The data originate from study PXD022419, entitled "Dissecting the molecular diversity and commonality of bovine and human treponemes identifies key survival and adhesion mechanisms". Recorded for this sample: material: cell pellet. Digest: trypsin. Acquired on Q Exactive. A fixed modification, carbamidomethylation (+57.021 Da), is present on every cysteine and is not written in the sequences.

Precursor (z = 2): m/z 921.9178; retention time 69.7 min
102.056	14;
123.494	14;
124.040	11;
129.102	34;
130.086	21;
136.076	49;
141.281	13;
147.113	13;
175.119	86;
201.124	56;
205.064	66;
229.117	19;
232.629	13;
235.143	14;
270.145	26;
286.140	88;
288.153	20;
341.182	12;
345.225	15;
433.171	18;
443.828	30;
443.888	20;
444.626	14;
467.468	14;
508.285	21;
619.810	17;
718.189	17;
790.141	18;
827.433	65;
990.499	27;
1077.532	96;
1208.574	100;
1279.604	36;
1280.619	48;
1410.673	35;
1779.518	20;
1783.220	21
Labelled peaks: 175.119 y1 | 345.225 y3 | 508.285 y4 | 827.433 y7 | 990.499 y8 | 1077.532 y9 | 1208.574 y10 | 1279.604 y11 | 1410.673 y12 | 229.117 b2 | 286.140 b3 | 433.171 b4 | 201.124 a2 | 205.064 internal-GM[Oxidation] | 136.076 imm Y
Candidate peptides:
* DLGM[Oxidation]MAMSYGYVYVAR, 80%
* DLGMM[Oxidation]AMSYGYVYVAR, 20%
Same sequence; the site is what is uncertain.
Measured neutral mass: 1841.821 Da